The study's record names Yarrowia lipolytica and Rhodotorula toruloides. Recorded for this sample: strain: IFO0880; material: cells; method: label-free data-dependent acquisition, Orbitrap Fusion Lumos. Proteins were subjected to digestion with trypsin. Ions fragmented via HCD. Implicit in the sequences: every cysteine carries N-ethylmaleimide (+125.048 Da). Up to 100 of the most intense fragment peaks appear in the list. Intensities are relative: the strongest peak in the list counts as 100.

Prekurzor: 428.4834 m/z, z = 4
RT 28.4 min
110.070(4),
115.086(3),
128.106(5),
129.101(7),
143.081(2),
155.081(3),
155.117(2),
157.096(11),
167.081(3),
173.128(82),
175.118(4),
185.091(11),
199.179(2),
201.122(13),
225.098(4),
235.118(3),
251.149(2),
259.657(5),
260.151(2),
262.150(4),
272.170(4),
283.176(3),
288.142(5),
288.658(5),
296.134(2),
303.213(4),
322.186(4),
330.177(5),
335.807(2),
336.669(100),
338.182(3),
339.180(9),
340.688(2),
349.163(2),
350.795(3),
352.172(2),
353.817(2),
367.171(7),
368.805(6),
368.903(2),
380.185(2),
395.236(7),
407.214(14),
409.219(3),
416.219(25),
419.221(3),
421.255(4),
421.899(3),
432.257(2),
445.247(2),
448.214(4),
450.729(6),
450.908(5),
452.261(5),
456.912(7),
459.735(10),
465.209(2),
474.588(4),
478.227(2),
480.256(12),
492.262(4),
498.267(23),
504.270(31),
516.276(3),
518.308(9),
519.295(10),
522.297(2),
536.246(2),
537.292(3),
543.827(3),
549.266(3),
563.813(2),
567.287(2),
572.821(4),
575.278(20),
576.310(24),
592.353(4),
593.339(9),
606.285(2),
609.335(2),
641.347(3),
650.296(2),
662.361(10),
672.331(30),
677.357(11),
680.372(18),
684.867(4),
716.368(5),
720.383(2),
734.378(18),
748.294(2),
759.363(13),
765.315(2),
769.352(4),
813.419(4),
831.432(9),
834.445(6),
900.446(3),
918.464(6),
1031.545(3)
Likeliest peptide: TVAASHLISPGTGSERK
Reliability: confident
Mods: none | Molecular formula: C72H123N23O25 | Backbone bonds with an ion: 15 of 16
Assigned peaks:
| m/z | ion |
|---|---|
| 173.13 | a2 |
| 504.27 | y15 3+ |
| 416.22 | y8 2+ |
| 576.31 | y5 |
| 680.37 | b7 |
| 734.38 | y7 |
| 407.21 | y8-H2O 2+ |
| 201.12 | b2 |
| 677.36 | y6 |
| 157.10 | SP-CO internal |
| 185.09 | SP internal |
| 662.36 | b7-H2O |
| 459.74 | y9 2+ |
| 831.43 | y8 |
| 339.18 | y6 2+ |
| 456.91 | y13 3+ |
| 367.17 | AASH internal |
| 129.10 | y1-H2O |
| 450.73 | y9-H2O 2+ |
| 918.46 | y9 |
| 288.66 | y5 2+ |
| 716.37 | y7-H2O |
| 330.18 | y6-H2O 2+ |
| 572.82 | y11 2+ |
| 110.07 | immonium H |
| 303.21 | y2 |
| 813.42 | y8-H2O |
| 684.87 | y13 2+ |
| 225.10 | SH internal |
| 516.28 | y10 2+ |
| 537.29 | y16 3+ |
| 155.08 | PG internal |
| 641.35 | y12 2+ |
| 115.09 | AA-CO internal |
| 338.18 | SHL internal |
| 409.22 | ASHL internal |
| 167.08 | SP-H2O internal |
| 900.45 | y9-H2O |
| 1031.55 | y10 |
| 260.15 | y4 2+ |
| 251.15 | HL internal |
| 296.13 | ASH internal |
| 432.26 | y3 |
| 720.38 | y14 2+ |
| 567.29 | b6 |
| 143.08 | AA internal |
| 340.69 | b7 2+ |
| 563.81 | y11-H2O 2+ |